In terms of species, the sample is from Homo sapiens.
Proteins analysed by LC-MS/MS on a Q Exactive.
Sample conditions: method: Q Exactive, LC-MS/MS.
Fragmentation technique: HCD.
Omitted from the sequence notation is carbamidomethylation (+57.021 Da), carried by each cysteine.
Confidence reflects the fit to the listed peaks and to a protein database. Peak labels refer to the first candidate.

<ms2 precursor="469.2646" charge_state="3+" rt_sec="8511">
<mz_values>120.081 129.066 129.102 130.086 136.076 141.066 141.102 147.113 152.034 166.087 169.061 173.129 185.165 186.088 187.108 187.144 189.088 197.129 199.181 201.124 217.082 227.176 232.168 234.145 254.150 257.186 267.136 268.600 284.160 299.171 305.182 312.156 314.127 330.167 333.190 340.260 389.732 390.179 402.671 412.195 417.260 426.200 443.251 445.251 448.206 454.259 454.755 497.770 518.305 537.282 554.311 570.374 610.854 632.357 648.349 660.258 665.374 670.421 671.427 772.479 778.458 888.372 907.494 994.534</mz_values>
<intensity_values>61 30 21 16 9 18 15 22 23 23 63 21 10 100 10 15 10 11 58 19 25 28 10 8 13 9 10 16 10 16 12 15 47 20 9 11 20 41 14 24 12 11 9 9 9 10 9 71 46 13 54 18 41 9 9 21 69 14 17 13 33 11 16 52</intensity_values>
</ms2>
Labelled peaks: {"y1+": 147.113, "y3+": 417.260, "y4+": 518.305, "y5+": 665.374, "y5++": 333.190, "y6+": 778.458, "y6++": 389.732, "y7+": 907.494, "y7++": 454.259, "y8+": 994.534, "y8++": 497.770, "y9++": 554.311, "y10++": 610.854, "b2+": 186.088, "b3+": 299.171, "y1-H2O+": 129.102, "y1-NH3+": 130.086, "y5-NH3+": 648.349, "y7-H2O++": 445.251, "b2-NH3+": 169.061, "int(LS-CO)": 173.129, "int(SE-CO)": 189.088, "int(LL-CO)": 199.181, "int(LS)": 201.124, "int(SE)": 217.082, "int(LL)": 227.176, "int(LSE-H2O)": 312.156, "int(LSE)": 330.167, "int(LLSE)": 443.251, "imm F": 120.081}
Peptide: GQLLSELFTNRK 70%; GQLISELFTNRK 30%
Mass alone cannot separate the I and L versions.